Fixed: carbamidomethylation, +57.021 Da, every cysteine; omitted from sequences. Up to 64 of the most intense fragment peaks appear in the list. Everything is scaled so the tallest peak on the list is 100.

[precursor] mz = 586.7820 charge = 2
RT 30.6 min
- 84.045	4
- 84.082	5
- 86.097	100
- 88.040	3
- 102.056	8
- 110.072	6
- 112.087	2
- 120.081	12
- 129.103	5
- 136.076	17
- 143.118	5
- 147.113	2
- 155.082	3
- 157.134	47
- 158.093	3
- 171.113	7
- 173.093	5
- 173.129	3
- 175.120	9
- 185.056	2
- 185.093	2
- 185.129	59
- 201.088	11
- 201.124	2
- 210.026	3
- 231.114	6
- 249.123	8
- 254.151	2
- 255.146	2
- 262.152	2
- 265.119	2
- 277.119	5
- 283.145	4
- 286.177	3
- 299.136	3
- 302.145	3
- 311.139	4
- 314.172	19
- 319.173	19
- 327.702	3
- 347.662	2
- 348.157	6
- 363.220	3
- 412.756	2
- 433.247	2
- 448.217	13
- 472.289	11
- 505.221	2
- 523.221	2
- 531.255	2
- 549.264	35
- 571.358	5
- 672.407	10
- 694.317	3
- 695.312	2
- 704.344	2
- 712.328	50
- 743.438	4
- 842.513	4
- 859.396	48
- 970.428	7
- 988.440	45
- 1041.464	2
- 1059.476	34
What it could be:
#1 IAEFYTEGSR, probability 0.99
Molecular formula: C52H77N13O18
Error: -1.3 ppm
Cleavages seen: 9 of 9
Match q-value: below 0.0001
Precursor neutral mass: 1171.549 Da
Order not shown by the fragments: none
Fragment ions:
- E-H2O immonium, 84.045
- L/I immonium, 86.097
- E immonium, 102.056
- R-NH3 immonium, 112.087
- F immonium, 120.081
- Y immonium, 136.076
- a2, 157.134
- y1-NH3, 158.093
- int. AE-CO, 173.093
- y1, 175.120
- b2, 185.129
- int. AE, 201.088
- int. EF-CO, 249.123
- y2, 262.152
- int. YT, 265.119
- int. EF, 277.119
- int. FY-CO, 283.145
- a3, 286.177
- y3-NH3, 302.145
- int. FY, 311.139
- b3, 314.172
- y3, 319.173
- y6-H2O++, 347.662
- y6-NH3++, 348.157
- y4, 448.217
- y5-H2O, 531.255
- y5, 549.264
- y6-H2O, 694.317
- y6, 712.328
- y7, 859.396
- y8-H2O, 970.428
- y8, 988.440
- y9-H2O, 1041.464
- y9, 1059.476

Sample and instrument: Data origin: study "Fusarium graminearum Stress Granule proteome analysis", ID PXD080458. The specimen is from Fusarium graminearum. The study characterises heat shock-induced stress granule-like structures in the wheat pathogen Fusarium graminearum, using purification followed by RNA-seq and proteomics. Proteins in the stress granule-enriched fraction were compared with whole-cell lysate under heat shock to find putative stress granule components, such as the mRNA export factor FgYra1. Experimental condition: extract: stress granule-enriched fraction. The peptides result from digestion with trypsin. Recorded on Q Exactive.